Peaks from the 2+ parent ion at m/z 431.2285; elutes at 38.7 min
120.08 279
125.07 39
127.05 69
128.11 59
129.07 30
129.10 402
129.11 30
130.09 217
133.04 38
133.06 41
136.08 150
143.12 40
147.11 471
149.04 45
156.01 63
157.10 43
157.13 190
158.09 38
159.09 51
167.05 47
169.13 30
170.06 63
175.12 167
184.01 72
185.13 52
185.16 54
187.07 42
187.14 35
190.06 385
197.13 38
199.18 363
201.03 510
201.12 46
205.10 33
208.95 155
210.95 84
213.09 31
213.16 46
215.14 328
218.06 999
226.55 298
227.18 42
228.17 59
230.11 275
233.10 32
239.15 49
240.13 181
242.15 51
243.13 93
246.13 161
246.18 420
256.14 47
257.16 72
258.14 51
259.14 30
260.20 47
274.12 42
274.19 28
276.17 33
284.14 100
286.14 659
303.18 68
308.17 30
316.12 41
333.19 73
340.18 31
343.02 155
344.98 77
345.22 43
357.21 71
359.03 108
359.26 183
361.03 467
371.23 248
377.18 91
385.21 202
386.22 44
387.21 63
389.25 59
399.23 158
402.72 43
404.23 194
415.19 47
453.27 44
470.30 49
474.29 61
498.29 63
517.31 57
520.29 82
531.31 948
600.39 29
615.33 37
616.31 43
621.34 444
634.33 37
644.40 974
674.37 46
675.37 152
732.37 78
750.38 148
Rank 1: GC[Carbamidomethyl]IGDIVK
Estimated confidence: high, 99%
PTMs: carbamidomethylation on C2
Calculated mass: 860.4426 Da
Share of listed intensity explained: 44%
Observed mass: 860.442 Da
Peaks accounted for: 218.06 (b2); 644.40 (y6); 531.31 (y5); 286.14 (int IGD); 147.11 (y1); 246.18 (y2); 129.10 (y1-H2O); 190.06 (a2); 130.09 (y1-NH3); 385.21 (int GDIV); 359.26 (y3); 399.23 (int IGDI); 257.16 (y5-H2O++); 474.29 (y4); 228.17 (y2-H2O); 402.72 (y7++); 133.04 (Imm-C(cam))

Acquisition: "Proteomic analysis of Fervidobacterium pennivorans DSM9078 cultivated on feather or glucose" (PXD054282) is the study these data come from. Source species: Fervidobacterium pennivorans DSM 9078. The sample: strain: DSM 9078; genome: CP003260. Proteins were digested with trypsin. Data acquired on Orbitrap Exploris 480.